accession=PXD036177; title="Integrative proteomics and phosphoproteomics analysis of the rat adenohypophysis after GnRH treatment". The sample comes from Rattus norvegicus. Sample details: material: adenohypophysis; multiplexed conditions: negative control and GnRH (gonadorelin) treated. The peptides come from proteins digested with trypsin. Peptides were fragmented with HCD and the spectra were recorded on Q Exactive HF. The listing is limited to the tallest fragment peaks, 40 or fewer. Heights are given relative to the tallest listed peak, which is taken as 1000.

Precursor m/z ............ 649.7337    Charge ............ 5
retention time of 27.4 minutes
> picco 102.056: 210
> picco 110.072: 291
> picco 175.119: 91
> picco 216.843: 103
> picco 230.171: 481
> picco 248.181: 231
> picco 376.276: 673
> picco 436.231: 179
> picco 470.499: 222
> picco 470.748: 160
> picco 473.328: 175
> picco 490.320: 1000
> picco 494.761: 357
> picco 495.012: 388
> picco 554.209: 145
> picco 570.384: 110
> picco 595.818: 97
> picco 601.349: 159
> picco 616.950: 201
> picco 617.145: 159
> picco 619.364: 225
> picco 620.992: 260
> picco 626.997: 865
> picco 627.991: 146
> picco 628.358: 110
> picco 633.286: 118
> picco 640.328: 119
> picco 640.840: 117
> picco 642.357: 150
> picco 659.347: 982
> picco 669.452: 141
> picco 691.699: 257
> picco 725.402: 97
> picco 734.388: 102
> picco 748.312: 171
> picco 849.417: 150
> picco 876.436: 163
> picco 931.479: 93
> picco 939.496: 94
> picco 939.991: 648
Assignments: 376.276 y1 +K[TMT6plex] | 490.320 y2 +N | 619.364 y3 +E | 734.388 y4 +D | 849.417 y5 +D | 570.384 b3 +[TMT6plex]-VIQ | 939.991 b11++ | 626.997 b11+++ | 659.347 b12+++ +P | 691.699 b13+++ +P | 601.349 y3-H2O | 931.479 b11-NH3++ | 554.209 PPEDD internal | 633.286 PPPPED internal | 102.056 E immonium | 110.072 H immonium | 230.171 intact tag
Proposed sequence: [TMT6plex]-VIQWC[Carbamidomethyl]THHK[TMT6plex]DDPPPPEDDENK[TMT6plex], fairly confident, 90%
Molecular formula: C134[13C]12H221N34[15N]3O44S | Calculated monoisotopic mass: 3243.6227 Da | Precursor error: +2.9 ppm | Intensity explained: 62% | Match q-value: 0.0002 | Observed mass: 3243.632 Da | Residues whose order the peaks leave open: V1-Q3, W4-D11, P14-E16